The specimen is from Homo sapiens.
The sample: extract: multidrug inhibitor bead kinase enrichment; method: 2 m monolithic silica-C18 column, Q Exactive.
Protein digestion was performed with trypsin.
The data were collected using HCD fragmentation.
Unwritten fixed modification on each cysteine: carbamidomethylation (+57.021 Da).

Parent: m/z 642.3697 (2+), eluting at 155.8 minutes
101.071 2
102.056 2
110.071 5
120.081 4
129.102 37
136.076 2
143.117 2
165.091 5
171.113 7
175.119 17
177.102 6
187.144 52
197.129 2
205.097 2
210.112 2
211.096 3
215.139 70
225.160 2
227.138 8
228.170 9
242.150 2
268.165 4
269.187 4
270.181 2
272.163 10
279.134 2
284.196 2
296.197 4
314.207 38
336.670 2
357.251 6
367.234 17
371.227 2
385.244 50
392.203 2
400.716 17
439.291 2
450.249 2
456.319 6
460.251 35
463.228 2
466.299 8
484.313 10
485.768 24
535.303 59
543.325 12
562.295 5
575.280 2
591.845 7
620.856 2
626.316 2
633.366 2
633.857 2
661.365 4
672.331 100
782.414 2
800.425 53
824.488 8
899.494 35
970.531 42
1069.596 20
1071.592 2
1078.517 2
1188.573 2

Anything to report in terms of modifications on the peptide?
Yes, it carries deamidation on Q11.

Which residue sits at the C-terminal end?
It is arginine (R).

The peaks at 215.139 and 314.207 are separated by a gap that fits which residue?
Spacing 99.068 -> valine (V), residue mass 99.068.

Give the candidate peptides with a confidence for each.
TLVAVKPDGVQ(deam)R (high, 99%)

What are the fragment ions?
  175.119 y1
  460.251 y4
  575.280 y5
  672.331 y6
  336.670 y6 2+
  800.425 y7
  400.716 y7 2+
  899.494 y8
  450.249 y8 2+
  970.531 y9
  485.768 y9 2+
  1069.596 y10
  535.303 y10 2+
  591.845 y11 2+
  215.139 b2
  314.207 b3
  385.244 b4
  484.313 b5
  824.488 b8
  782.414 y7-H2O
  392.203 y7-NH3 2+
  197.129 b2-H2O
  296.197 b3-H2O
  367.234 b4-H2O
  466.299 b5-H2O
  187.144 a2
  357.251 a4
  456.319 a5
  633.366 precursor-H2O 2+
  633.857 precursor-NH3 2+
  143.117 VA-CO internal
  171.113 VA internal
  228.170 VK internal
  270.181 VAV internal
  284.196 LVA internal